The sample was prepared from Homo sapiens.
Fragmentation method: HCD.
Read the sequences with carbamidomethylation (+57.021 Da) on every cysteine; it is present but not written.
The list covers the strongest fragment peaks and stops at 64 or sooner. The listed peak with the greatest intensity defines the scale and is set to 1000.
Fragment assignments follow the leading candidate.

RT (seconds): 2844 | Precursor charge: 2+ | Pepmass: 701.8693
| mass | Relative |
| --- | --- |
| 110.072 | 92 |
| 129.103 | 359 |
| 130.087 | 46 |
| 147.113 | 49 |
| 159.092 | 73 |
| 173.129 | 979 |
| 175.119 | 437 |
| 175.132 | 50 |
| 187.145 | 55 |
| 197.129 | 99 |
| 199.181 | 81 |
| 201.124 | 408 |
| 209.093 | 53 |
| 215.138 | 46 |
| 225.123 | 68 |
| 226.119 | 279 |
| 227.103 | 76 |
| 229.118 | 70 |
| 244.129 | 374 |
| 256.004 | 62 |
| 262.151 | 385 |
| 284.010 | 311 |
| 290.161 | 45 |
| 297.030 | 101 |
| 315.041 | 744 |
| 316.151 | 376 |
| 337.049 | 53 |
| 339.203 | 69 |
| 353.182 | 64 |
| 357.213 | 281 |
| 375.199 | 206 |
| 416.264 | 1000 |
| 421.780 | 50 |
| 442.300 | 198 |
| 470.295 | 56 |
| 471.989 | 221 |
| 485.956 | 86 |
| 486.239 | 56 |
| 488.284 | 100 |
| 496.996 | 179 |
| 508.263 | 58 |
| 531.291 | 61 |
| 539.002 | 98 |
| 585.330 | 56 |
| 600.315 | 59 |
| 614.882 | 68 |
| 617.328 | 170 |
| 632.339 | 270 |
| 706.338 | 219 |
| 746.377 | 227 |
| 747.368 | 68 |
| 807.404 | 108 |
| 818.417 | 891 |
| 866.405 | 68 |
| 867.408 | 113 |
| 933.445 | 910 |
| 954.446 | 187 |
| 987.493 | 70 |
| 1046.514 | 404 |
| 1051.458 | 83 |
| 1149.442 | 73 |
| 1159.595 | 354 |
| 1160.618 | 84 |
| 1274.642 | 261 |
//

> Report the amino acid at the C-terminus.
R = arginine.

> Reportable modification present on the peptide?
Modifications to report: none.

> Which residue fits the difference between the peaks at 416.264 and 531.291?
Observed 115.027, residue mass 115.027, matched to aspartate (D).

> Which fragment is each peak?
175.119: y1+, 416.264: y4+, 531.291: y5+, 632.339: y6+, 818.417: y7+, 933.445: y8+, 1046.514: y9+, 1274.642: y11+, 244.129: b2+, 357.213: b3+, 470.295: b4+, 585.330: b5+, 987.493: b8+, 226.119: b2-H2O+, 227.103: b2-NH3+, 339.203: b3-H2O+, 442.300: a4+, 201.124: internal-DL-CO, 229.118: internal-DL, 159.092: W immonium

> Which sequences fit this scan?
KDLIDWTDGIAR - high

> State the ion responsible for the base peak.
The ion y4+ accounts for m/z 416.264: the last 4 residues (GIAR), charge 1+.

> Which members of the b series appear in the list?
b2, b3, b4, b5 and b8.